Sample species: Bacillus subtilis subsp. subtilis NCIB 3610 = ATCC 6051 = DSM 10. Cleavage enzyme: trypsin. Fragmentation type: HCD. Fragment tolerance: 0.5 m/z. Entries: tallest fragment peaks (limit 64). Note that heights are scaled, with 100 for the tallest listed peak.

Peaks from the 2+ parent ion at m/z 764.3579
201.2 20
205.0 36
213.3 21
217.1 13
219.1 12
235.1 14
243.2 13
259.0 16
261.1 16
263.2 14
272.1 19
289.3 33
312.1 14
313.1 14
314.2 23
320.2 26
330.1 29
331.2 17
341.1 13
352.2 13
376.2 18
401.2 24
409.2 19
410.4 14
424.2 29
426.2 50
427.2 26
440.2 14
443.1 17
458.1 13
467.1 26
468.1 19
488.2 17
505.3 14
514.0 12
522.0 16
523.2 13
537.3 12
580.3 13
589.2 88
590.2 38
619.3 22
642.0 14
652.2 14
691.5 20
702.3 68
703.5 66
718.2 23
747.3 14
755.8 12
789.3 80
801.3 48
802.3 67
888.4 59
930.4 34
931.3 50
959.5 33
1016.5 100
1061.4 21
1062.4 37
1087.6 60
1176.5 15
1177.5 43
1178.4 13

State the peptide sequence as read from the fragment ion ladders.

Converting the precursor at m/z 764.3579 (2+) to neutral mass gives 1526.701 Da.

y series read C-terminus first; origin at water plus a proton (19.018):
y2 289.3: +270.3 = a gap (could be N + R, in either order)
y3 426.2: +136.9 = H
y4 589.2: +163.0 = Y
y5 702.3: +113.1 = L/I
y6 801.3: +99.0 = V
y7 930.4: +129.1 = E
y8 1061.4: +131.0 = M
y9 1176.5: +115.1 = D
Intact peptide (MH+) less the final y ion: 351.2 = unidentified residues

Series: b; read from: N-terminus; start: a proton (1.007):
b2 205.0: +204.0 = a gap (could be F + G, or G + M(+15.99), in either order)
b3 352.2: +147.2 = F
b4 467.1: +114.9 = D

Partial sequence: {204.0}FDMEVLYH{270.3}. Mass does not tell L from I, so L stands for either.

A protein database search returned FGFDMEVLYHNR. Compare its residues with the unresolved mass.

FG weighs 204.090, for the gap of 204.0.
NR weighs 270.144, for the gap of 270.3.
The peptide's calculated mass is 1526.698 Da.

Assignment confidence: firm
Annotation: y4+ 589.2, y5+ 702.3, y3+ 426.2, y6+ 801.3, y4+ isotope 590.2, b2+ 205.0, y7+ 930.4, y2+ 289.3, b4+ 467.1, y6++ 401.2, y8+ 1061.4, y2-NH3+ 272.1, y9+ 1176.5, b3+ 352.2